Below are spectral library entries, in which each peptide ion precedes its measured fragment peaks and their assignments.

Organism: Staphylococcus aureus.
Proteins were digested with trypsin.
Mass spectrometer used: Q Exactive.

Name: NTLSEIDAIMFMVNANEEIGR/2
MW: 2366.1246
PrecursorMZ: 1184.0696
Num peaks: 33
121.629 67
122.377 67
123.257 58
127.360 75
147.988 71
154.697 74
156.880 82
216.098 237 b2
232.140 165 y2
256.768 103
268.090 96
329.181 152 b3
411.651 117
484.540 107
502.370 125
527.244 193 b5-H2O
556.805 121
788.391 229 y7
790.897 144
844.408 162 b8
902.426 503 y8
939.475 160 b9-H2O
981.613 122
1001.499 176 y9
1132.542 439 y10
1279.608 526 y11
1410.648 471 y12
1411.652 999
1523.734 194 y13
1595.771 258
1710.815 197
1824.489 200
2069.140 152
Estimated probability: 0.99